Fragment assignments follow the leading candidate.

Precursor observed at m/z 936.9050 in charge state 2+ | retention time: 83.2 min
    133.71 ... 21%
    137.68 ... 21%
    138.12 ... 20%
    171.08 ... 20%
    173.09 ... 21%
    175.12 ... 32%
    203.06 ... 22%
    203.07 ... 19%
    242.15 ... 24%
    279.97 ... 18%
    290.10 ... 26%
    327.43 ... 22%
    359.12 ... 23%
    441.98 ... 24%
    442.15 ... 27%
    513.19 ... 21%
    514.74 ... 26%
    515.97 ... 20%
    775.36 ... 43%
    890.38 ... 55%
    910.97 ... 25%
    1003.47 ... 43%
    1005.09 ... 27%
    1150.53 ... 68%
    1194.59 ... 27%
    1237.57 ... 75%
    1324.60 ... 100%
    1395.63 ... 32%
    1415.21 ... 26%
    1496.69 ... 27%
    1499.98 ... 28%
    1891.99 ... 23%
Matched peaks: 175.12 y1 +R, 775.36 y6, 890.38 y7 +D, 1003.47 y8 +L, 1150.53 y9 +F, 1237.57 y10 +S, 1324.60 y11 +S, 1395.63 y12 +A, 1496.69 y13 +T, 203.06 b2 +SD, 290.10 b3 +S, 359.12 b4-H2O, 173.09 int(TA)
Putative peptide: SDSSTASSFLDNDELER (high, 99%)
Modified residues: none | Formula: C75H117N21O35 | Precursor mass error: -3.5 ppm | Matched intensity: 56% | Protein's organism: Sparus aurata

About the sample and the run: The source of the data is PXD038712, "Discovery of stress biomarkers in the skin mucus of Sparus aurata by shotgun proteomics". The biological material was derived from Sparus aurata. The sample: material: skin mucus; treatment: hypoxia. Digestion enzyme: trypsin. Run on Q Exactive.